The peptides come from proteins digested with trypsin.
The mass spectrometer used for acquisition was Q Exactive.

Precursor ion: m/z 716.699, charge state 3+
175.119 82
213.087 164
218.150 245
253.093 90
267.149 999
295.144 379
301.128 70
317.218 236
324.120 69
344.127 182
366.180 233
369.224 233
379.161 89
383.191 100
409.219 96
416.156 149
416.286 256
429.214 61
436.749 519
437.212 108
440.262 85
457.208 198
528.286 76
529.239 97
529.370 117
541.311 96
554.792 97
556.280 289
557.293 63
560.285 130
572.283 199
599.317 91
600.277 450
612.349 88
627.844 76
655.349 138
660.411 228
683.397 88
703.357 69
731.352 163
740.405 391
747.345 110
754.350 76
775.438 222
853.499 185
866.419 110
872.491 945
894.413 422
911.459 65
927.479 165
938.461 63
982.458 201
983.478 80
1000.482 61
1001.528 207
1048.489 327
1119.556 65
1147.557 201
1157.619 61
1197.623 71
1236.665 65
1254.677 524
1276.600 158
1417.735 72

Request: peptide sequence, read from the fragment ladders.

The precursor appears at m/z 716.699 with charge 3+; its neutral mass is 2147.075 Da.

y series | from C-terminus | start H2O + H+ (19.018):
y2 218.150: +199.132 = tentatively A + K, order unknown
y3 317.218: +99.068 = V
y4 416.286: +99.068 = V
y5 529.370: +113.084 = L/I
y6 660.411: +131.041 = M
y7 775.438: +115.027 = D
y8 872.491: +97.053 = P
y9 1001.528: +129.037 = E
y? 1157.619: +156.091 = tentatively R, or G + V, order unknown
y? 1254.677: +97.058 = P
y? 1417.735: +163.058 = Y
What remains between the final y ion and the whole peptide (MH+)? 730.35 = a gap, left open

b-ion ladder, read starting at the N-terminus, from a single proton (1.007):
b2 295.144: +294.137 = a gap consistent with F + F
b3 366.180: +71.036 = A
b? 731.352: +365.172 = a gap, left open
b? 894.413: +163.061 = Y
b? 1048.489: +154.076 = tentatively G + P, order unknown
b? 1147.557: +99.068 = V
b? 1276.600: +129.043 = E

Across the two ladders, b 1048.489 to the complement of y 1157.619: 57.02 = G

Result: [294.137]A[365.172]YPGVEPDMLVV[199.132], incomplete where a mass is shown. I and L are not distinguished.

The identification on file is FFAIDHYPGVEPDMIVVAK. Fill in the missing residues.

The gap of 294.137 is FF, calculated 294.137.
The gap of 365.172 is IDH, calculated 365.170.
The gap of 199.132 is AK, calculated 199.132.
The whole peptide comes to 2147.076 Da, against 2147.075 measured.

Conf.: near certain
Peak annotations: 213.09 -> internal PD | 218.15 -> y2 | 253.09 -> internal DH | 267.15 -> a2 | 295.14 -> b2 | 301.13 -> internal HY | 317.22 -> y3 | 344.13 -> internal PDM | 366.18 -> b3 | 383.19 -> internal PGVE | 416.16 -> internal DHY | 416.29 -> y4 | 436.75 -> y8^2 | 437.21 -> internal AIDH | 457.21 -> internal PDMI | 529.24 -> internal IDHY | 529.37 -> y5 | 556.28 -> internal PDMIV | 627.84 -> y12^2 | 655.35 -> internal PDMIVV | 660.41 -> y6 | 703.36 -> a6 | 731.35 -> b6 | 775.44 -> y7 | 866.42 -> a7 | 872.49 -> y8 | 894.41 -> b7 | 927.48 -> y17^2 | 1001.53 -> y9 | 1048.49 -> b9 | 1119.56 -> a10 | 1147.56 -> b10 | 1157.62 -> y11 | 1236.67 -> y12-H2O | 1254.68 -> y12 | 1276.60 -> b11 | 1417.74 -> y13